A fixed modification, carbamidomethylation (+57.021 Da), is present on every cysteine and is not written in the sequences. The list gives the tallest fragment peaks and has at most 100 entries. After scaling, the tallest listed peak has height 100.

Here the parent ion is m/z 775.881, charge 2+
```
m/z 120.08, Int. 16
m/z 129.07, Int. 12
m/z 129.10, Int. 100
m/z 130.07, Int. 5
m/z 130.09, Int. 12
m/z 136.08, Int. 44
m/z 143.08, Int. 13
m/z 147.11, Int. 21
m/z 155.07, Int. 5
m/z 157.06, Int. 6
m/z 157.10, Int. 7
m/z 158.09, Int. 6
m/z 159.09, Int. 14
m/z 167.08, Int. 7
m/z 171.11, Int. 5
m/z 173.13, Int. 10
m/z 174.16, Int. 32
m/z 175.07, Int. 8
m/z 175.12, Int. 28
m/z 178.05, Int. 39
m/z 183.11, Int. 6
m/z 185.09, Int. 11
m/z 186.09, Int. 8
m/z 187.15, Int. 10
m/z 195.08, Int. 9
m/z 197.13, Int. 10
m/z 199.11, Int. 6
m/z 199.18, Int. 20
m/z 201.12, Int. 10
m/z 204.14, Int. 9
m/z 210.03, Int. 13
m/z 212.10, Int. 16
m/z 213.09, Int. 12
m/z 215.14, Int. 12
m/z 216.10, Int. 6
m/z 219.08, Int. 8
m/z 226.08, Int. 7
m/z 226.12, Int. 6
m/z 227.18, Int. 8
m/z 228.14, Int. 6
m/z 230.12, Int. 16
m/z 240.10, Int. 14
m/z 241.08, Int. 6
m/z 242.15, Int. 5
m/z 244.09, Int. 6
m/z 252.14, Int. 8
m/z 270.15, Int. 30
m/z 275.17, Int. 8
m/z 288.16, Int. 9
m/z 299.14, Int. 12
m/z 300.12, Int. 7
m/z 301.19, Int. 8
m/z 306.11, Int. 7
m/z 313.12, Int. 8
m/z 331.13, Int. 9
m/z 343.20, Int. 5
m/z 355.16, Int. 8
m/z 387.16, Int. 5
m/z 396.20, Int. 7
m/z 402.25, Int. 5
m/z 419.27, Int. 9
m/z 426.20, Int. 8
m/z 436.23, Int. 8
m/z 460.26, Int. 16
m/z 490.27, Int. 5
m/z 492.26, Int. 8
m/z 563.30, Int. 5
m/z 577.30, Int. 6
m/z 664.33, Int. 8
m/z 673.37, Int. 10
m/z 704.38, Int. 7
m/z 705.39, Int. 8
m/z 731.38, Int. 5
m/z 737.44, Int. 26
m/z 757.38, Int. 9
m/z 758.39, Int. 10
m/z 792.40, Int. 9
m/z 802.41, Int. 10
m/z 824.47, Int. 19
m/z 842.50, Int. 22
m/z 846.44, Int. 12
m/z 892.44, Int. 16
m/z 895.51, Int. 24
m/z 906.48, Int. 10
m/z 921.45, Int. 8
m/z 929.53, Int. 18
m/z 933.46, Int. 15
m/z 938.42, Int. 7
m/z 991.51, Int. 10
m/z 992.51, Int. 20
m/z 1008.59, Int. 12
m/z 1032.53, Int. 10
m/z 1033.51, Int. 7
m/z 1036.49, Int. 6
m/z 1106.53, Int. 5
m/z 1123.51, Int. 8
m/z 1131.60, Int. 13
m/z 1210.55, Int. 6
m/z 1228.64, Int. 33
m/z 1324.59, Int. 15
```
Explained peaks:
y1 +R: 175.12
y3 +NF: 436.23
y6 +LQD: 792.40
y7 +E: 921.45
y8 +D: 1036.49
y9 +S: 1123.51
y10 +S: 1210.55
y11 +N: 1324.59
b2 +LI: 227.18
y1-NH3: 158.09
a2: 199.18
imm F: 120.08
Leading candidate: LINSSDELQDNFR (confidence 0.90)
Molecular formula: C65H103N19O25
Monoisotopic mass: 1549.7372 Da
Explained intensity: 11%
Cleavages seen: 8 of 12
Protein match: Myotubularin-related protein 12 (MTMR12, Q9C0I1)
Taxon: Homo sapiens
Observed mass: 1549.747 Da

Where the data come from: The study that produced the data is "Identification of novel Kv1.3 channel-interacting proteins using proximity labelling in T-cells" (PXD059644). The sample was sourced from Homo sapiens. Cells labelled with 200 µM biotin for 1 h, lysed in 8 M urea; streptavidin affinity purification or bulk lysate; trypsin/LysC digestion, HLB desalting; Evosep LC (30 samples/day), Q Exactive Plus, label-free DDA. Recorded for this sample: strain: Jurkat clone E6-1; material: cells; medium: RPMI-1640 with 10% FBS. Proteins were proteolysed with trypsin. Note that fragments of known charge are reported as if singly charged.